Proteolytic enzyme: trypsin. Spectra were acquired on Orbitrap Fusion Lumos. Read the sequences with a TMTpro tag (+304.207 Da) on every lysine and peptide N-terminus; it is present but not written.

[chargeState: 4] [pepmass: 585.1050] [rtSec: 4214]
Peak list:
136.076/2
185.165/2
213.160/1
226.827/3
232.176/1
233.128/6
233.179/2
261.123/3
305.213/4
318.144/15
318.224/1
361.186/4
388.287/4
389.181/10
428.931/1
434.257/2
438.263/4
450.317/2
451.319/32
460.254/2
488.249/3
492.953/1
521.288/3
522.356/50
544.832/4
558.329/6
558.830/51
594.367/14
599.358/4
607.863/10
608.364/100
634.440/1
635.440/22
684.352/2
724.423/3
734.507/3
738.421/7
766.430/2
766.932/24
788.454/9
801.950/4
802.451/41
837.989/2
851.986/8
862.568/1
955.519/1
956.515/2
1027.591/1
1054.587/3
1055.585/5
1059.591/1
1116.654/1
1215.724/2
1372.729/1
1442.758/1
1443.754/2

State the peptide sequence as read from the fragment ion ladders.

Neutral mass 2336.391 Da (precursor m/z 585.1050, 4+).

The y ladder begins at 19.018 (water plus a proton) and is read from the C-terminus:
y1 451.319: +432.301 = K(+304.21)
y2 522.356: +71.037 = A
y3 635.440: +113.084 = L/I
y4 734.507: +99.067 = V
y 862.568: +128.061 = a gap that could be Q, or A + G
From the last y ion to the intact peptide (MH+): 1474.83 = residues left unassigned

Take a proton (1.007) as the start and read the b series from the N-terminus:
b1 434.257: +433.250 = E with the terminal +304.21
b2 521.288: +87.031 = S
b3 684.352: +163.064 = Y
b4 1116.654: +432.302 = K(+304.21)
b5 1215.724: +99.070 = V

Joining the ladders at b 1215.724 and y 862.568: 260.11 = a gap that could be L/I + M(+15.99), or P + Y

These singly charged ions give only part of the sequence: ESYKV{260.11}{128.061}VLAK. L = Leu or Ile.

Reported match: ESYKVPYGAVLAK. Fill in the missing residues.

The gap of 260.11 is PY, calculated 260.116.
The gap of 128.061 is GA, calculated 128.059.
The peptide's calculated mass is 2336.393 Da.

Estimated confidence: 99%
Annotation: 136.076 -> imm Y; 185.165 -> internal VL-CO; 213.160 -> internal VL; 233.128 -> internal PY-CO; 261.123 -> internal PY; 305.213 -> cleaved tag; 318.144 -> internal PYG; 318.224 -> y3^2; 389.181 -> internal PYGA; 434.257 -> b1; 451.319 -> y1; 488.249 -> internal PYGAV; 521.288 -> b2; 522.356 -> y2; 558.830 -> b4^2; 599.358 -> b5-H2O^2; 608.364 -> b5^2; 635.440 -> y3; 684.352 -> b3; 734.507 -> y4; 738.421 -> b7^2; 766.932 -> b8^2; 802.451 -> b9^2; 851.986 -> b10^2; 862.568 -> y6; 1116.654 -> b4; 1215.724 -> b5